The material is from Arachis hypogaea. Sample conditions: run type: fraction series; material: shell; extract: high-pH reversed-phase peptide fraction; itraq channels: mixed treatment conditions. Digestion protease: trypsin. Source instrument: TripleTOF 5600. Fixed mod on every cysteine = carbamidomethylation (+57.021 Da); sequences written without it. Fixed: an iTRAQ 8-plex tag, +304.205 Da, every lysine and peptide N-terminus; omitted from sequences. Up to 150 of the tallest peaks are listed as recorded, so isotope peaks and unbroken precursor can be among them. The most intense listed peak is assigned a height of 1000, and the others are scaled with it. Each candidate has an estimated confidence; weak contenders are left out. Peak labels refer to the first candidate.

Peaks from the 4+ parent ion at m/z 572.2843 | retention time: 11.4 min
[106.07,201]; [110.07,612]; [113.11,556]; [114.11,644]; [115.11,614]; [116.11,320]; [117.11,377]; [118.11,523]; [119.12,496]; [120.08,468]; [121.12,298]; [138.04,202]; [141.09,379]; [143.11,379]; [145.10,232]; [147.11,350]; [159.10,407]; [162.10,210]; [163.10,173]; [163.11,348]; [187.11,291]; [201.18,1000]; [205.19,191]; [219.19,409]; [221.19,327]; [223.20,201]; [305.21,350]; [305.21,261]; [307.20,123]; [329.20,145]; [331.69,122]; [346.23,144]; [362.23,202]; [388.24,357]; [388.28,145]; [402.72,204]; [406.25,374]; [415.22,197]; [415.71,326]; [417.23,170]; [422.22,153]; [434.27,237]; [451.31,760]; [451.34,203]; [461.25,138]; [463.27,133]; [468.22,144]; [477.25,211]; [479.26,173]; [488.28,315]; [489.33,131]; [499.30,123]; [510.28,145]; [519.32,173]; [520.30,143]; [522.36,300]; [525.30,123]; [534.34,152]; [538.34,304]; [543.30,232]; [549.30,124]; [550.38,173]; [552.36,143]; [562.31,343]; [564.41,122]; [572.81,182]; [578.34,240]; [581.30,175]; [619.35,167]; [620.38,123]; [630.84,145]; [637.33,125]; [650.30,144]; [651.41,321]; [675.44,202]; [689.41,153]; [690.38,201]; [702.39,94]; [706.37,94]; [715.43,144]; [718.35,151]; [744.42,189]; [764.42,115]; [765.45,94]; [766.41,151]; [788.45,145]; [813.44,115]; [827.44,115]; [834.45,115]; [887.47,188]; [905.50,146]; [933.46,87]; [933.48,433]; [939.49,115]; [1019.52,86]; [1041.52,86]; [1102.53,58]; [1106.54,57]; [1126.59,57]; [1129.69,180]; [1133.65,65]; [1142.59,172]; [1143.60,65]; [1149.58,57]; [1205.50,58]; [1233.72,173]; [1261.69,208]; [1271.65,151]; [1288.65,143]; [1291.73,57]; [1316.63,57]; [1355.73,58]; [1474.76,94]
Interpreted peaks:
  110.07 imm(H)
  113.11 reporter
  114.11 reporter
  115.11 reporter
  116.11 reporter
  117.11 reporter
  118.11 reporter
  119.12 reporter
  305.21 whole tag
  402.72 b4++
  417.23 y5-H2O++
  451.31 y1
  522.36 y2
  525.30 b2-H2O
  651.41 y3
  690.38 b3
  718.35 b9++
  834.45 y5-NH3
  933.48 b5
  1126.59 y7
  1142.59 b7-H2O
  1143.60 b7-H2O isotope
  1271.65 b8-NH3
  1288.65 b8
Possible sequences:
#1 THFNELNQM(ox)AEEAK | 99%
Modified residues: oxidation on M9
Calculated monoisotopic mass: 2285.1572 Da
Error: -21.4 ppm
Matched intensity: 31%
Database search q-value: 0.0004
Measured neutral mass: 2285.108 Da